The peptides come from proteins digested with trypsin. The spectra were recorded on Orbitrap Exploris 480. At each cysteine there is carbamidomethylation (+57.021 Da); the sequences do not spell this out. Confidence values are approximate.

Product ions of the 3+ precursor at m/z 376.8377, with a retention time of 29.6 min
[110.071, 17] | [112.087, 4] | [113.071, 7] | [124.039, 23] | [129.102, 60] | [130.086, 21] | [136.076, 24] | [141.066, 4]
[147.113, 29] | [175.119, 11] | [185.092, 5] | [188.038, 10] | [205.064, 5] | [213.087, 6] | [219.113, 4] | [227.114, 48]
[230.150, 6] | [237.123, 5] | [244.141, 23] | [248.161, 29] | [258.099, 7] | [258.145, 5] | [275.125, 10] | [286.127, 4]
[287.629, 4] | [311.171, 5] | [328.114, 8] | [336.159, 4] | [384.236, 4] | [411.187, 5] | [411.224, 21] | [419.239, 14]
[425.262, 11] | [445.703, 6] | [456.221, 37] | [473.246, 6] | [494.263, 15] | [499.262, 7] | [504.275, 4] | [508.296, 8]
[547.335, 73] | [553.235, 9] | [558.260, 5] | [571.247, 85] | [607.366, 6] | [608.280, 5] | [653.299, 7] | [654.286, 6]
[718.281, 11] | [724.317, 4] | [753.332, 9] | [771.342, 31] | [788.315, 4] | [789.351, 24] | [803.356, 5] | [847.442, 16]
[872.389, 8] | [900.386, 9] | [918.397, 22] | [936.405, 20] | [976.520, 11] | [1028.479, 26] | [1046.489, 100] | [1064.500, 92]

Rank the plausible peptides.
SRPDDM(ox)YTK (0.99)

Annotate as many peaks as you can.
112.087 (Imm-R-NH3); 129.102 (y1-H2O); 130.086 (y1-NH3); 136.076 (Imm-Y); 147.113 (y1); 227.114 (b2-NH3); 230.150 (y2-H2O); 244.141 (b2); 248.161 (y2); 286.127 (b5^2); 328.114 (int. PDD); 411.224 (y3); 456.221 (b4); 494.263 (y4-CH4SO); 553.235 (b5-H2O); 558.260 (y4); 571.247 (b5); 654.286 (b6-CH4SO); 718.281 (b6); 724.317 (y6-CH4SO); 788.315 (y6); 918.397 (b8-CH4SO)

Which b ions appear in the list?
b2, b4, b5 and b6.

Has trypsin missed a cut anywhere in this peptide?
None present.